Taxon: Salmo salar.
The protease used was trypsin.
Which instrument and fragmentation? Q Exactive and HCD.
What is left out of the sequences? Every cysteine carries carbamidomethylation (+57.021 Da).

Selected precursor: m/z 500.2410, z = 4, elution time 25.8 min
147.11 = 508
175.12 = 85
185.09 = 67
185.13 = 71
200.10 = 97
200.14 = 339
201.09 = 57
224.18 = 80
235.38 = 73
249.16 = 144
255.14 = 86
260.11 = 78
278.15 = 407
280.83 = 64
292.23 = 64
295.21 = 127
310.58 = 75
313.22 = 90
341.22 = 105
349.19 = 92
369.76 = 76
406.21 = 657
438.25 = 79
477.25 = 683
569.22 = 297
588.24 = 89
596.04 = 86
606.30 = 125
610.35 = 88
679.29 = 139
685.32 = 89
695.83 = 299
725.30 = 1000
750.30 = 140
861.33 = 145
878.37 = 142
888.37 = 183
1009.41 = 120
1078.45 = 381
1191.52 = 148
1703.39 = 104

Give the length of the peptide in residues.
The peptide is 18 residues long.

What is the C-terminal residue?
Lysine, K.

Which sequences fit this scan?
AKLAEQAERYDDMAGAMK (99%)

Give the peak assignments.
[(147.11, "y1+"), (185.13, "internal LA"), (200.10, "internal QA"), (200.14, "b2+"), (201.09, "internal AE"), (260.11, "internal MAG"), (278.15, "y2+"), (295.21, "b3-H2O+"), (313.22, "b3+"), (349.19, "y3+"), (406.21, "y4+"), (477.25, "y5+"), (679.29, "y12++"), (695.83, "b12++")]

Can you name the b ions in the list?
b2, b3 and b12.

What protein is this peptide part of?
14-3-3 protein beta/alpha-2 (LOC106566654, A0A1S3LHE4), residues 10 to 27; it is shared, with other genes numbering 1.

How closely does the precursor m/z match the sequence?
The error is +0.1 ppm, given a calculated m/z of 500.2409.